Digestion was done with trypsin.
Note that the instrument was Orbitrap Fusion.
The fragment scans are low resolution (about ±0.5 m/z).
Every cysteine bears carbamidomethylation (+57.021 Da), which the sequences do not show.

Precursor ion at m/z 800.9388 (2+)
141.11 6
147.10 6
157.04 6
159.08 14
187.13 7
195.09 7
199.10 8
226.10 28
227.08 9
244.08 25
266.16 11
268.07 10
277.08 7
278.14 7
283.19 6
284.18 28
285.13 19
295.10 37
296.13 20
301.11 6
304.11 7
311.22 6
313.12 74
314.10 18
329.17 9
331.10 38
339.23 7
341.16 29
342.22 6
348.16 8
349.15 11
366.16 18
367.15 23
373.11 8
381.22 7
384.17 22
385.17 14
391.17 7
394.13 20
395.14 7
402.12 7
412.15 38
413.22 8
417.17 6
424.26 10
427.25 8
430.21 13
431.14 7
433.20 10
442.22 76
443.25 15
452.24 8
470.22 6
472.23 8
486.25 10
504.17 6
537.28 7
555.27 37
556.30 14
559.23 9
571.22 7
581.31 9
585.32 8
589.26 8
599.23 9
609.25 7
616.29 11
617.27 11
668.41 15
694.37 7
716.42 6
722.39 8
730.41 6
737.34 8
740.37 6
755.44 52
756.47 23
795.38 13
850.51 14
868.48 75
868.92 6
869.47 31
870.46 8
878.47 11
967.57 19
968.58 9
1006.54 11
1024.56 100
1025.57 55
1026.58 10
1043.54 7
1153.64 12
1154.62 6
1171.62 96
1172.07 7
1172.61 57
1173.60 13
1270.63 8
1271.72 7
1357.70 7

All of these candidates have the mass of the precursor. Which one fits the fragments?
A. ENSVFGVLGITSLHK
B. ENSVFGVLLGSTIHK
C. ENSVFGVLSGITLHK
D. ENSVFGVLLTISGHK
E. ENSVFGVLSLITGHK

Option E: ENSVFGVLSLITGHK. Matched b and y ion counts: 13 for A, 13 for B, 13 for C, 14 for D and 16 for E.

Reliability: confident, 99%
Ions assigned: 147.10 y1, 284.18 y2, 341.16 y3, 442.22 y4, 555.27 y5, 668.41 y6, 755.44 y7, 868.48 y8, 967.57 y9, 1024.56 y10, 1171.62 y11, 1270.63 y12, 1357.70 y13, 244.08 b2, 331.10 b3, 430.21 b4, 266.16 y2-H2O, 424.26 y4-H2O, 537.28 y5-H2O, 850.51 y8-H2O, 1006.54 y10-H2O, 1153.64 y11-H2O, 226.10 b2-H2O, 313.12 b3-H2O, 412.15 b4-H2O, 559.23 b5-H2O, 616.29 b6-H2O, 716.42 b7-NH3, 402.12 a4, 443.25 y4 M+1, 556.30 y5 M+1, 756.47 y7 M+1, 968.58 y9 M+1, 1025.57 y10 M+1, 1271.72 y12 M+1